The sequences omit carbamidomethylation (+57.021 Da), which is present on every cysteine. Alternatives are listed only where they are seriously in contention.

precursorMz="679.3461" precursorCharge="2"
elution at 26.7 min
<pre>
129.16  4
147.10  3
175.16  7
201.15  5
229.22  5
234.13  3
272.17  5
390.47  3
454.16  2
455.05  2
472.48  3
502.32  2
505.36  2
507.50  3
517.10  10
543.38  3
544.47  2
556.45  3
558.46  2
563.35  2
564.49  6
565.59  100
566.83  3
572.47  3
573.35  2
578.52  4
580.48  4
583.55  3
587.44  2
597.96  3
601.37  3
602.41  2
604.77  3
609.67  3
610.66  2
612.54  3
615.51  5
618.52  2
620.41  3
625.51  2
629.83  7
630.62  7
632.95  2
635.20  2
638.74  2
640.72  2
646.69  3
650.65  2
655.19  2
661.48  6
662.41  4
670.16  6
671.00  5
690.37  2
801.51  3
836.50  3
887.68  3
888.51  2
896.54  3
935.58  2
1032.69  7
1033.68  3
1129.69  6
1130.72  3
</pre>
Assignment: VEPPVEESTGVSK
Confidence: 99%
Mods: none; Formula: C58H96N14O23; Calculated mass: 1356.6773 Da; Precursor error: +0.3 ppm; Intensity explained: 49%; Backbone bonds with an ion: 8 of 12; From protein: Transmembrane protein (TGME49_225330, S8G5S4); Position in protein: 228-240
Assignments: 147.10 -> y1+; 201.15 -> a2+; 229.22 -> b2+; 234.13 -> y2+; 390.47 -> y4+; 517.10 -> y10++; 565.59 -> y11++; 578.52 -> y6+; 836.50 -> y8+; 935.58 -> y9+; 1032.69 -> y10+; 1033.68 -> y10+ isotope; 1129.69 -> y11+; 1130.72 -> y11+ isotope

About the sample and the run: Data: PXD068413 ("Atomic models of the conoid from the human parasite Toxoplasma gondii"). Origin (species): Toxoplasma gondii. The sample was digested using trypsin. Instrument = Orbitrap Eclipse. Expect fragment mass errors of up to 0.5 m/z.